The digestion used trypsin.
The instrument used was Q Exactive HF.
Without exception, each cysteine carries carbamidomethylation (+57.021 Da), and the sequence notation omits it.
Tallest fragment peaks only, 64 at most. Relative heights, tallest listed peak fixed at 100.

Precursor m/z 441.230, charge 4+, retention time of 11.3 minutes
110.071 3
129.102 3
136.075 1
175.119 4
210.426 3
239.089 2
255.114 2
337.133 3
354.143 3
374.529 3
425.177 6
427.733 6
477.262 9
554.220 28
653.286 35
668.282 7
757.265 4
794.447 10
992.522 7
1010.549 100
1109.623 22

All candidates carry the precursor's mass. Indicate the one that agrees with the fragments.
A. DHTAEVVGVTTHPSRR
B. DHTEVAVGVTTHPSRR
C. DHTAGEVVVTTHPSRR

DHTAEVVGVTTHPSRR, choice A. Matches among the b and y ions: 9 for A, 7 for B and 5 for C.

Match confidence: very strong
Interpreted peaks:
110.071 → immonium H
175.119 → y1
354.143 → b3
425.177 → b4
427.733 → y7++
477.262 → y8++
554.220 → b5
653.286 → b6
992.522 → y9-H2O
1010.549 → y9
1109.623 → y10